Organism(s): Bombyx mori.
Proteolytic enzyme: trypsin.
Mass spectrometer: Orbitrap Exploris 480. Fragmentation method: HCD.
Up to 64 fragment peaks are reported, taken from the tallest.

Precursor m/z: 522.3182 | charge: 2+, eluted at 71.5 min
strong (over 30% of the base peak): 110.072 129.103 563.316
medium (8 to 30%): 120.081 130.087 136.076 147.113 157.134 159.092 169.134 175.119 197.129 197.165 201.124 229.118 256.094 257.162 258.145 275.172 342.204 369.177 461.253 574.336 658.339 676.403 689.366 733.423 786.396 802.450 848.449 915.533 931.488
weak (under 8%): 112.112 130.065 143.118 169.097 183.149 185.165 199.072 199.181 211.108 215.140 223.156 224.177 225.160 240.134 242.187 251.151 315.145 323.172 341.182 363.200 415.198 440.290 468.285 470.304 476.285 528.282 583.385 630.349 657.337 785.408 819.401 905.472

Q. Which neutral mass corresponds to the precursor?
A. 1042.622 Da, where the mass equals 2 times (m/z − 1.00728).

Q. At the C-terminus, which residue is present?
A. Lysine (K)

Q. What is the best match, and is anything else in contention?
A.
1. KLIDLWQK [99%]

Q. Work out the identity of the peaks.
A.
y1	147.113
y2	275.172
y3	461.253
y4	574.336
y5	689.366
y6	802.450
y7	915.533
b2	242.187
b4	470.304
b5	583.385
y1-H2O	129.103
y1-NH3	130.087
y2-H2O	257.162
y2-NH3	258.145
b2-H2O	224.177
b2-NH3	225.160
int LID	342.204
int DLW	415.198
int IDLW	528.282
immonium W	159.092

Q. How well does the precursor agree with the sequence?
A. Since the calculated m/z is 522.3160, the error works out to +4.1 ppm.

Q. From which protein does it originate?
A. ZP domain-containing protein (A0A8R2R2X4), residues 301 to 308 (shared; other genes: 9).

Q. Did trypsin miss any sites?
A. Yes, 1: after K1.